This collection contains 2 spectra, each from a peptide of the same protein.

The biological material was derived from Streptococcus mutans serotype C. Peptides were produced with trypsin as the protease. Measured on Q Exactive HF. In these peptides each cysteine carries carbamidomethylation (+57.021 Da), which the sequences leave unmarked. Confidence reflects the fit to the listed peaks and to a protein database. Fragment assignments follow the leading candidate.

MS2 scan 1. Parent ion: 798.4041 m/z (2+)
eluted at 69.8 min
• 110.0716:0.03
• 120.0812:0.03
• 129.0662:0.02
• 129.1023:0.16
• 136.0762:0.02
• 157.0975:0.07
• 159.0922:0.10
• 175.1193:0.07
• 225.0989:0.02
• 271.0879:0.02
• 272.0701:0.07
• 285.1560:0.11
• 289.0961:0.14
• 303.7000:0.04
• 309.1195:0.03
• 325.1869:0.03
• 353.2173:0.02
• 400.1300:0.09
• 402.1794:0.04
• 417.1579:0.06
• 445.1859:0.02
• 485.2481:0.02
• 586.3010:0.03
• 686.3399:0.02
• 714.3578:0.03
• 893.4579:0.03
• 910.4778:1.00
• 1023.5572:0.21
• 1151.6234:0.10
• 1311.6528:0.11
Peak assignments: y1 +R at 175.1193, y3 +YF at 485.2481, y4 +T at 586.3010, y5 +Q at 714.3578, y7 +PV at 910.4778, y8 +I at 1023.5572, y9 +Q at 1151.6234, y10 +C at 1311.6528, b2 +GV at 157.0975, b3 +Q at 285.1560, b4 +C at 445.1859, y7-NH3 at 893.4579, a2 at 129.1023, int QC at 289.0961, int PVQ at 325.1869, int CQI at 402.1794, int QCQ at 417.1579, Imm-F at 120.0812, Imm-Y at 136.0762
ID: GVQCQIPVQTYFR - 0.99

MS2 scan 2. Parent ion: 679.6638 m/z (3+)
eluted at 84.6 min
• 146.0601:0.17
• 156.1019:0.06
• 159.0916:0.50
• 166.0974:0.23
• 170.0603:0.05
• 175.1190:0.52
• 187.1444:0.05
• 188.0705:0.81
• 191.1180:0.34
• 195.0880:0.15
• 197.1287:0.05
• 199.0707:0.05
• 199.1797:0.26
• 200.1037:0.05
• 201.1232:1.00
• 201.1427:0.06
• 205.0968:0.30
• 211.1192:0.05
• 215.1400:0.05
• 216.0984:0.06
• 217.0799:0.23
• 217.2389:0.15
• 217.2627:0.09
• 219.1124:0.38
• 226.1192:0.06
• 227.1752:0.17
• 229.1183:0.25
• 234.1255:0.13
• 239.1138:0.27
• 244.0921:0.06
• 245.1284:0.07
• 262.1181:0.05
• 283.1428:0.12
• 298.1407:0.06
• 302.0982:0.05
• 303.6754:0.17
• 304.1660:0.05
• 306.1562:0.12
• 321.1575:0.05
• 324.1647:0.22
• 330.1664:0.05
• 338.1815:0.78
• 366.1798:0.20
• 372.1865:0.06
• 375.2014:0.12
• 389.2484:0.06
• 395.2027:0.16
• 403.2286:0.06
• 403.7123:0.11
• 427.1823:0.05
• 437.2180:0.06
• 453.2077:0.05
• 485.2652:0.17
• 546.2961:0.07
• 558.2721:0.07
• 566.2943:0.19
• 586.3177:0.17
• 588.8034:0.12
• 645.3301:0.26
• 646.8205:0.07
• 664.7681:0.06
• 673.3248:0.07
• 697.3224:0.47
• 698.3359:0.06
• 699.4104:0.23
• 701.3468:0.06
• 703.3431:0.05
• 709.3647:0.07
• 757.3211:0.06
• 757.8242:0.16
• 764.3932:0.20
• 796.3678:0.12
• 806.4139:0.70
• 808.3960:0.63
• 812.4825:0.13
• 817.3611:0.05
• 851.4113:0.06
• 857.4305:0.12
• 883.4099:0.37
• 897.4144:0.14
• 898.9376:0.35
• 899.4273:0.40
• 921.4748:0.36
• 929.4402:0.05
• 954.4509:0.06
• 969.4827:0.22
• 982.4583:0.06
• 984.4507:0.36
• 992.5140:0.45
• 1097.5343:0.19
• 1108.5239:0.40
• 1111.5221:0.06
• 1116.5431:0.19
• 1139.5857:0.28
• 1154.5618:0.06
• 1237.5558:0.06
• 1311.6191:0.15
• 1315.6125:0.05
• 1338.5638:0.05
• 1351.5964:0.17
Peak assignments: y1 +R at 175.1190, y2 +Y at 338.1815, y3 +D at 453.2077, y4 +L at 566.2943, y5 +M at 697.3224, y6 +W at 883.4099, y8 +PQ at 1108.5239, y9 +E at 1237.5558, y10 +N at 1351.5964, b2 +DI at 229.1183, b5 +SEI at 558.2721, b8 +KNE at 929.4402, b10 +PQ at 1154.5618, y2-NH3 at 321.1575, b3-H2O at 298.1407, b4-H2O at 427.1823, a2 at 201.1232, int ISE at 330.1664, int KNE at 372.1865, Imm-W at 159.0916
ID: DISEIKNEPQWMLDYR - 0.99

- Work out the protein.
  FeS assembly protein SufB (SMU_1293c, Q8DTP0).

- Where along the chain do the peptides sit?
  DISEIKNEPQWMLDYR (31-46), GVQCQIPVQTYFR (186-198).

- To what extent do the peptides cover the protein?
  Coverage = 29/460 residues = 6%.